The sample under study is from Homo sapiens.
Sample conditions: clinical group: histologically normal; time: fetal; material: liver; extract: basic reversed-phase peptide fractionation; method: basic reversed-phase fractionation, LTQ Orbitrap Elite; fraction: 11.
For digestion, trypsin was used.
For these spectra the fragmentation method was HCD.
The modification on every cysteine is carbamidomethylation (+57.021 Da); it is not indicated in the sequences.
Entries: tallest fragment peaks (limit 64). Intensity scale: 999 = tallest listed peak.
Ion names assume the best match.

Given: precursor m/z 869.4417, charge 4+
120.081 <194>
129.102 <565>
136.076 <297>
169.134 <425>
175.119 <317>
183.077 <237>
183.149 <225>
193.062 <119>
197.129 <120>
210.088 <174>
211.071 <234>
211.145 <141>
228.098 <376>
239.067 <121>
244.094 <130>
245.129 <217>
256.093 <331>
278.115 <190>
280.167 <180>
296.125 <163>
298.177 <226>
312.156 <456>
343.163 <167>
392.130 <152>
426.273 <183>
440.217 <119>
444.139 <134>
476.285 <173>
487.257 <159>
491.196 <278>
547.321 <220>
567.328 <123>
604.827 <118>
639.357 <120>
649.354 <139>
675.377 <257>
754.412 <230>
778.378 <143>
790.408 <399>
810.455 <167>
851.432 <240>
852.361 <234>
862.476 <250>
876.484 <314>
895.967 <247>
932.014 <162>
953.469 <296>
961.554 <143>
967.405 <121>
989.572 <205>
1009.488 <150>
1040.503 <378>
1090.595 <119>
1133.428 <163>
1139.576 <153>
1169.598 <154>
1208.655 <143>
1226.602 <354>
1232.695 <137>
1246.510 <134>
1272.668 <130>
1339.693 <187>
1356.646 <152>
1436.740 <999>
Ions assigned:
136.08 → imm(Y)
175.12 → y1
280.17 → internal PSL-H2O
298.18 → internal PSL
312.16 → internal PVD
426.27 → internal PSLK
476.29 → y4
547.32 → y5
675.38 → y6
790.41 → y7
953.47 → y8
1040.50 → y9
1139.58 → y10
1226.60 → y11
1339.69 → y12
1436.74 → y13
Candidates, best first:
#1 (ac)-QSPVDIDTHTAKYDPSLKPLSVSYDQATSLR (0.90)
Modified residues: acetylation on the N-terminus | Calculated monoisotopic mass: 3473.7314 Da | Matched intensity: 36% | Cleavages seen: 11 of 30 | Protein's organism: Homo sapiens | Precursor neutral mass: 3473.738 Da | Residues the ladder does not order: Q1-K18, T28-L30